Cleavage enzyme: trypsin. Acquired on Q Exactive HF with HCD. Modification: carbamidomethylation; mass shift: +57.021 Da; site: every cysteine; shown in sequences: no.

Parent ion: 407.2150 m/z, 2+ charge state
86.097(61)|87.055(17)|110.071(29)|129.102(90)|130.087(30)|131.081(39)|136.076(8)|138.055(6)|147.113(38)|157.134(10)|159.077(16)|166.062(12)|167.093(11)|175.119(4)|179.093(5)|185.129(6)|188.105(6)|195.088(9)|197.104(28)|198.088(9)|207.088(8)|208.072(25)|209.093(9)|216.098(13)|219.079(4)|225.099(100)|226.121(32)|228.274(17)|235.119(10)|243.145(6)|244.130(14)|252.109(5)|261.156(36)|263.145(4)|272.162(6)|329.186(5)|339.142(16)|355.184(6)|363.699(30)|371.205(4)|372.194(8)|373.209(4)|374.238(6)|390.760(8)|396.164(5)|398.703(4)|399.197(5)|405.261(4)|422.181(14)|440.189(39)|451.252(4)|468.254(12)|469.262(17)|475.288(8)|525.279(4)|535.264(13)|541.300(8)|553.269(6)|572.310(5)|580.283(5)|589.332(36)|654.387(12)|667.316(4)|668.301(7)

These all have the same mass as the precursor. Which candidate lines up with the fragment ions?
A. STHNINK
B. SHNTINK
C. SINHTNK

Option B, SHNTINK.

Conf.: 99%
Peaks accounted for: 225.099 b2 | 129.102 y1-H2O | 86.097 imm. L/I | 440.189 b4 | 147.113 y1 | 261.156 y2 | 589.332 y5 | 130.087 y1-NH3 | 363.699 y6²⁺ | 110.071 imm. H | 197.104 a2 | 87.055 imm. N | 339.142 b3 | 422.181 b4-H2O | 244.130 y2-NH3 | 216.098 NT internal | 535.264 b5-H2O | 198.088 NT-H2O internal | 475.288 y4 | 207.088 b2-H2O | 374.238 y3 | 188.105 NT-CO internal | 553.269 b5 | 355.184 y6-NH3²⁺ | 243.145 y2-H2O | 572.310 y5-NH3 | 252.109 HN internal | 667.316 b6 | 525.279 a5 | 398.703 p-NH3²⁺